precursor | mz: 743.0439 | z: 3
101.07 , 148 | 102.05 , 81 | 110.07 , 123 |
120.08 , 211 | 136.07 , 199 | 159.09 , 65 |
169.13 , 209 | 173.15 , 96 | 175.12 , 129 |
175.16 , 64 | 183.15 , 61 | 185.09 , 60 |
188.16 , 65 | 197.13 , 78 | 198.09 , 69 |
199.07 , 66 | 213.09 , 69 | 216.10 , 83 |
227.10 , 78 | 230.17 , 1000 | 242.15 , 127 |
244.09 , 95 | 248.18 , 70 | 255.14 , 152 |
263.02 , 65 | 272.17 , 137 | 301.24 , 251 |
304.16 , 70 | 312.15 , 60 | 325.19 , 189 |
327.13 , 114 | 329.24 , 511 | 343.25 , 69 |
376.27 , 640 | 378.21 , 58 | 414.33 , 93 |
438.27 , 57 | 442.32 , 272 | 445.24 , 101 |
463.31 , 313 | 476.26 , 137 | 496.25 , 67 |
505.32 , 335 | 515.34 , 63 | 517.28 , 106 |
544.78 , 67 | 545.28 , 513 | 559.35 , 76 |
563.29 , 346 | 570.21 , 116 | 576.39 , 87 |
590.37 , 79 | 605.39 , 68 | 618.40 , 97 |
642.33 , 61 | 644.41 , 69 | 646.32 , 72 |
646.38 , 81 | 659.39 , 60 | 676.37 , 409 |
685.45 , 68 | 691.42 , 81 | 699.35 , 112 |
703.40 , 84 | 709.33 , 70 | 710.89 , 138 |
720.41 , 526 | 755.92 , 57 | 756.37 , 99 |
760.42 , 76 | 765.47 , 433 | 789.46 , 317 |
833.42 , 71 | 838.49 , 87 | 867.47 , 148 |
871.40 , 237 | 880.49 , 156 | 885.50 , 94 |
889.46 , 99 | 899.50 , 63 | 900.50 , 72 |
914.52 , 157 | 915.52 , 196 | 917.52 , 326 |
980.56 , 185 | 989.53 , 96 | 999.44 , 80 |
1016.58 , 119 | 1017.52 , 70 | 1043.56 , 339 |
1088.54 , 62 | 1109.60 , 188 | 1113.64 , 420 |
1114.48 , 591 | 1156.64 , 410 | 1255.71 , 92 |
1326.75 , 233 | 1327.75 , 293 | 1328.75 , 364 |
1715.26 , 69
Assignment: [TMT6plex]-GEEPGGDQDPVQLLSGFPR
How sure: 99%
Modifications: a TMT 6/10/11-plex tag on the N-terminus
Chemical formula: C94[13C]4H152N25[15N]O33
Calculated mass: 2226.1120 Da
Bond coverage: 15 of 18
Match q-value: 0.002
From protein: UBX domain protein 1 (UBXN1, A0ABI8ARQ3)
Location: 247-265
Measured neutral mass: 2226.110 Da
Annotation:
m/z 175.12: y1
m/z 272.17: y2
m/z 476.26: y4
m/z 563.29: y5
m/z 676.37: y6
m/z 789.46: y7
m/z 917.52: y8
m/z 1016.58: y9
m/z 1113.64: y10
m/z 545.28: b3
m/z 642.33: b4
m/z 699.35: b5
m/z 756.37: b6
m/z 871.40: b7
m/z 999.44: b8
m/z 1114.48: b9
m/z 255.14: y2-NH3
m/z 899.50: y8-H2O
m/z 900.50: y8-NH3
m/z 517.28: a3
m/z 312.15: DPV internal
m/z 325.19: PVQ internal
m/z 327.13: PGGD internal
m/z 438.27: PVQL internal
m/z 570.21: PGGDQD internal
m/z 101.07: Imm-Q
m/z 102.05: Imm-E
m/z 120.08: Imm-F
m/z 230.17: cleaved tag
Probably mixed in: [TMT6plex]-VIYDFIEK[TMT6plex] (2+, m/z 742.94): y1 376.27, b2 442.32, y2 505.32, b3 605.39, y3 618.40, b4 720.41, y4 765.47, b5 867.47, y5 880.49, b6 980.56, y6 1043.56, b7 1109.60, y7 1156.64

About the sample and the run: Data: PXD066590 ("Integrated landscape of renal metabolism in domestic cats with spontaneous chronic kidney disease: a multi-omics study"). Sample organism: Felis catus. Sample details: material: kidney cortex. Protease used: trypsin. The measurements were made on Orbitrap Fusion Lumos.